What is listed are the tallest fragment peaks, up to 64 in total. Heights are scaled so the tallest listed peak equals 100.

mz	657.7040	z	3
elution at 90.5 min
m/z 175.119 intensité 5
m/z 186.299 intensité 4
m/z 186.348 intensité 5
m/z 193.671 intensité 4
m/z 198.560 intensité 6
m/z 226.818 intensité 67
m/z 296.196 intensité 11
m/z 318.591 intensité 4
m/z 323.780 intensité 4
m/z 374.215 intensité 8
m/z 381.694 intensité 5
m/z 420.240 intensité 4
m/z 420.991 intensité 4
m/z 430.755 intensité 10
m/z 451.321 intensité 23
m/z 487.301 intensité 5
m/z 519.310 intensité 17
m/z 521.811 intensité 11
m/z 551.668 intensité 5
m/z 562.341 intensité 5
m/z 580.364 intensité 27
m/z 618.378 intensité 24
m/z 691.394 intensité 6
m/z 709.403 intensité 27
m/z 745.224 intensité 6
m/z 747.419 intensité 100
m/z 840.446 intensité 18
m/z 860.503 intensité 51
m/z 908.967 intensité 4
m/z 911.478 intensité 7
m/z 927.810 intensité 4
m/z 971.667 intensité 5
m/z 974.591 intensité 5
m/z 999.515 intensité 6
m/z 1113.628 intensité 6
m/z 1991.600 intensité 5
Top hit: [TMTpro]-DVVELISAMEEK[TMTpro]
Confidence: confident, 99%
Alternatives: none
Mods: a TMTpro tag on the N-terminus and a TMTpro tag on K12; Chemical formula: C74[13C]14H149N15[15N]4O28S; Monoisotopic mass: 1970.0891 Da; Mass error: +0.5 ppm; Intensity explained: 60%; Cleavages seen: 10 of 11; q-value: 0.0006; Residues whose order the peaks leave open: I6-S7
Ions assigned:
451.32 y1+
580.36 y2+
709.40 y3+
840.45 y4+
911.48 y5+
420.24 b1+
519.31 b2+
618.38 b3+
747.42 b4+
860.50 b5+
691.39 y3-H2O+

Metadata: Proteolysis: trypsin. Instrument used: Orbitrap Fusion Lumos.